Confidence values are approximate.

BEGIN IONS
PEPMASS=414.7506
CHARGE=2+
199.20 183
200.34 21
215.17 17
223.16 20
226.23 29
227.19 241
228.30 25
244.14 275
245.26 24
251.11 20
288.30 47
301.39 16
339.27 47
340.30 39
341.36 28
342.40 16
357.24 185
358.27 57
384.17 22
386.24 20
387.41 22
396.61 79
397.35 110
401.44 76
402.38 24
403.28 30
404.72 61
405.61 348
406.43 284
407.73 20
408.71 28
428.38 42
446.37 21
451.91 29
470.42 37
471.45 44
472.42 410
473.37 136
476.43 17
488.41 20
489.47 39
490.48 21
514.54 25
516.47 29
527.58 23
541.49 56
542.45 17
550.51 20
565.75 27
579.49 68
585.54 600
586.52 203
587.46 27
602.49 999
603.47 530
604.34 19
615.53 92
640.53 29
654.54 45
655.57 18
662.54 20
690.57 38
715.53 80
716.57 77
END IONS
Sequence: DQIALIR (highly likely)
Formula: C36H65N11O11; Error: +0.2 ppm; Matched intensity: 46%; Cleavages seen: 5 of 6; Protein match: FAD-binding domain-containing protein (SELMODRAFT_444652, D8SBV4); Order not fixed by the main ion series: D1-Q2
Fragment assignments: {"288.30": "y2", "401.44": "y3", "472.42": "y4", "585.54": "y5", "244.14": "b2", "357.24": "b3", "428.38": "b4", "541.49": "b5", "654.54": "b6", "226.23": "b2-H2O", "227.19": "b2-NH3", "339.27": "b3-H2O", "405.61": "prec-H2O^2+", "358.27": "b3 isotope", "402.38": "y3 isotope", "473.37": "y4 isotope", "542.45": "b5 isotope", "586.52": "y5 isotope", "655.57": "b6 isotope"}

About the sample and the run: The sample derives from Selaginella moellendorffii. Sample conditions: run type: fraction series; material: green tissue; extract: native protein extract, size exclusion chromatography; fraction: SEC fraction 26. Digestion was done with trypsin. Measured on Orbitrap Fusion Lumos. The fragment scans are low resolution (about ±0.5 m/z).